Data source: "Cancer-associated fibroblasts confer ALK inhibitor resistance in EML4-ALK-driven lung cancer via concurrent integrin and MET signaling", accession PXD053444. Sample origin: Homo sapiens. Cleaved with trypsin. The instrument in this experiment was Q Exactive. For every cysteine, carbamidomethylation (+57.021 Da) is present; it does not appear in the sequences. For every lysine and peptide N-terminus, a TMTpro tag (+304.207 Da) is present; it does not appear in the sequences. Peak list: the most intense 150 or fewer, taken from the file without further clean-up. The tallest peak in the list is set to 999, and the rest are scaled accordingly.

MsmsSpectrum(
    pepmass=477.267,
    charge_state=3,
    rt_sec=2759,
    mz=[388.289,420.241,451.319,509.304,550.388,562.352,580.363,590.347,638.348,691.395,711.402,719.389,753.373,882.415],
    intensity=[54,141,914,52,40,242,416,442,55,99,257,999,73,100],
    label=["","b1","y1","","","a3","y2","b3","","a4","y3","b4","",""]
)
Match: DGLEMEK (0.98)
From protein: Translationally-controlled tumor protein (TPT1, P13693) | Neutral mass: 1428.779 Da | Order not fixed by the main ion series: G2-L3